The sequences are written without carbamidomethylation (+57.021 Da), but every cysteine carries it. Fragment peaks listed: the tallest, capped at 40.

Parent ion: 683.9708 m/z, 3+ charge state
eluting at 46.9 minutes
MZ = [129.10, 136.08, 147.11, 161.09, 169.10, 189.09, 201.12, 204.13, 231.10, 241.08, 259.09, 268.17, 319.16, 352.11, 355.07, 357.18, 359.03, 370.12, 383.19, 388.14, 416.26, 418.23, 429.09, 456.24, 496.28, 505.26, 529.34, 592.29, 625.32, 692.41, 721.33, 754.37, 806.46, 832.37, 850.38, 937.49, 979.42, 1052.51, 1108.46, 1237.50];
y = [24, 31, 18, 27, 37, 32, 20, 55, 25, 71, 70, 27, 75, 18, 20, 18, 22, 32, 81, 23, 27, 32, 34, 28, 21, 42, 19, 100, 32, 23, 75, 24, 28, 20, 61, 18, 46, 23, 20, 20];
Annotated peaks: y6 = 592.29 | internal PAVD = 383.19 | y3 = 319.16 | y7 = 721.33 | internal EE-H2O = 241.08 | internal EE = 259.09 | y8 = 850.38 | y2 = 204.13 | y9 = 979.42 | y5 = 505.26 | internal PA = 169.10 | b2 = 189.09 | y4 = 418.23 | internal EEE-H2O = 370.12 | internal PAVDLE = 625.32 | b5 = 456.24 | internal PAV = 268.17 | a2 = 161.09 | internal EE-CO = 231.10 | y1-H2O = 129.10 | internal EEE = 388.14 | internal PAVDL = 496.28 | y11 = 1237.50 | y8-H2O = 832.37 | y10 = 1108.46 | b4 = 357.18 | y1 = 147.11
First choice: TSPAVDLEEEEEESSVDGK
P(correct): 0.99
Mods: none
Molecular formula: C83H132N20O40
Mass error: -0.2 ppm
Backbone bonds with an ion: 14 of 18
From protein: Pleckstrin homology domain-containing family G member 5 (PLEKHG5, O94827)
Location: 31-49

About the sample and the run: Sample: Homo sapiens. The proteins were cleaved with trypsin. Tandem mass spectra were obtained by HCD.